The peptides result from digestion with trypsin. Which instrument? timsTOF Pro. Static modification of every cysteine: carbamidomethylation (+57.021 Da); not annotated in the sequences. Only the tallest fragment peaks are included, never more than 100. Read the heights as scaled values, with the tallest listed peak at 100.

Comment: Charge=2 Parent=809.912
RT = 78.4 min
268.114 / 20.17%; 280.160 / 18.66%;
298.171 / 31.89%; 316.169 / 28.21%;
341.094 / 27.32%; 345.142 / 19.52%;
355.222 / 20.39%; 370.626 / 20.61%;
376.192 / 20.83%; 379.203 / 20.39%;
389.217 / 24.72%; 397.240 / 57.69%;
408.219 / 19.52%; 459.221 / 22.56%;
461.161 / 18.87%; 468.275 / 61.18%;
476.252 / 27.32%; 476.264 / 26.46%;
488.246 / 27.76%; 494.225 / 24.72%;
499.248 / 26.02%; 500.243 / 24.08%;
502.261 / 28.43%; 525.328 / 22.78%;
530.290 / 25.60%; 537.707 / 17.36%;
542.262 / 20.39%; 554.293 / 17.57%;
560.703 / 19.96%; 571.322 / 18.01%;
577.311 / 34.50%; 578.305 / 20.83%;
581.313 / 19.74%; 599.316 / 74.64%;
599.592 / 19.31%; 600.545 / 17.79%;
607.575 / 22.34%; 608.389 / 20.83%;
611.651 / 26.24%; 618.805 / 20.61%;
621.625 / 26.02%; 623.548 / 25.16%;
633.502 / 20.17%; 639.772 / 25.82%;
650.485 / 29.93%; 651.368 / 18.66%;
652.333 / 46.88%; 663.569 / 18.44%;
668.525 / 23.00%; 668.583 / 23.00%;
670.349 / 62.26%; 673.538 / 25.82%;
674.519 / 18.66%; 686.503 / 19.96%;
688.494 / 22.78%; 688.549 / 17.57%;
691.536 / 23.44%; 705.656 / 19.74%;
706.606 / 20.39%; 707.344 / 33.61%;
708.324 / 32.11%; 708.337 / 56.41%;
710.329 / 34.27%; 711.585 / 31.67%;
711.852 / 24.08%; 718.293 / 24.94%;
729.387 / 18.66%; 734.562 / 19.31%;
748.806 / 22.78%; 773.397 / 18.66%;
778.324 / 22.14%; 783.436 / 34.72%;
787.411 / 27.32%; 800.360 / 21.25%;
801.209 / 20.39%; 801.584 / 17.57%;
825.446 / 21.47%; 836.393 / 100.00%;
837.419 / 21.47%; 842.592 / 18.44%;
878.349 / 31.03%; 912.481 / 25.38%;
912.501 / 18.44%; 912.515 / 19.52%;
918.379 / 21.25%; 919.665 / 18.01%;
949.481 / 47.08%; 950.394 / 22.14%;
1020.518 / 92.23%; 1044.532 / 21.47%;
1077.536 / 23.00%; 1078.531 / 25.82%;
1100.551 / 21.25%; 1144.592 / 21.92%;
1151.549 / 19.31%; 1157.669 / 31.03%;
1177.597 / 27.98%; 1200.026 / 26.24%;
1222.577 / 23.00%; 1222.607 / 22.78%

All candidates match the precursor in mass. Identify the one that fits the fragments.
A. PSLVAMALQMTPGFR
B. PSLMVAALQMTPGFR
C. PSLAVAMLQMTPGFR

Best fit: A
b and y ions that find a matching peak: 15 for A, 11 for B and 11 for C.

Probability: 0.99
Marked peaks: {"b3-H2O": 280.160, "b3": 298.171, "y3": 379.203, "b4": 397.240, "y4-NH3": 459.221, "b5": 468.275, "y4": 476.264, "y9-NH3²⁺": 502.261, "a6": 571.322, "y5": 577.311, "b6-H2O": 581.313, "b6": 599.316, "y12-H2O²⁺": 652.333, "b7": 670.349, "y6": 708.337, "b8": 783.436, "y7": 836.393, "y8": 949.481, "y9": 1020.518, "y10": 1151.549, "y11": 1222.607}